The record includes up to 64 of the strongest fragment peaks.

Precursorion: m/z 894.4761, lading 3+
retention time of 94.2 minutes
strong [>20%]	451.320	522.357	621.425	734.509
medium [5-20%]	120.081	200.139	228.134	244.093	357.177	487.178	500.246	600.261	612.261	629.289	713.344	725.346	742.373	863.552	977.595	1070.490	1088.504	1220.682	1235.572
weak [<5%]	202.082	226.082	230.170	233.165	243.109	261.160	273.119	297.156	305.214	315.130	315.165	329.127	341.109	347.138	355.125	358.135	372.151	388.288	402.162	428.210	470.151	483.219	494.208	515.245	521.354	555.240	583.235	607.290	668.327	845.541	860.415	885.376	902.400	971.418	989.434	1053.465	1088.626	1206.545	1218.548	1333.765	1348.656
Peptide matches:
* NLSNAEIC[Carbamidomethyl]SVFLLDQNELVAK[TMTpro], 0.99
PTMs: carbamidomethylation on C8 and a TMTpro tag on K21
Molecular formula: C111[13C]7H194N28[15N]2O38S
Theoretical neutral mass: 2680.4067 Da
Intensity explained: 88%
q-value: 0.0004
Source protein: cGMP-dependent 3',5'-cyclic phosphodiesterase (Pde2a, Q01062)
Protein positions: 411-431
Protein's organism: Rattus norvegicus
Observed mass: 2680.406 Da
Stretches of unproven order: N1-L2, N4-A5, D14-Q15
Annotated peaks: 120.08 is immonium F, 200.14 is a2, 202.08 is internal SN, 228.13 is b2, 233.17 is internal FL-CO, 243.11 is internal QN, 244.09 is internal DQ, 261.16 is internal FL, 273.12 is internal SNA, 297.16 is b3-H2O, 305.21 is tag ion, 315.13 is internal NAE, 315.17 is b3, 329.13 is internal C[Carbamidomethyl]SV-H2O, 347.14 is internal C[Carbamidomethyl]SV, 357.18 is internal LDQ, 358.14 is internal DQN, 372.15 is internal QNE, 402.16 is internal SNAE, 451.32 is y1, 483.22 is b5-NH3, 487.18 is internal DQNE, 494.21 is internal C[Carbamidomethyl]SVF, 500.25 is b5, 522.36 is y2, 612.26 is b6-NH3, 621.43 is y3, 629.29 is b6, 725.35 is b7-NH3, 734.51 is y4, 742.37 is b7, 845.54 is y5-H2O, 863.55 is y5, 885.38 is b8-NH3, 902.40 is b8, 971.42 is b9-H2O, 977.60 is y6, 989.43 is b9, 1070.49 is b10-H2O, 1088.50 is b10, 1088.63 is y7-NH3, 1218.55 is b11-NH3, 1220.68 is y8, 1235.57 is b11, 1333.77 is y9, 1348.66 is b12

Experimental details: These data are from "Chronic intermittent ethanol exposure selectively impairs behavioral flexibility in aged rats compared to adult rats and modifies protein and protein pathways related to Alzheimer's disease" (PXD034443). Sample source (organism): Rattus norvegicus. Recorded for this sample: material: hippocampus; time: young adult (8 weeks old at start); tmt mix: ethanol gavage and water gavage rats; fraction: 21. Cleavage enzyme: trypsin. The instrument was Q Exactive HF.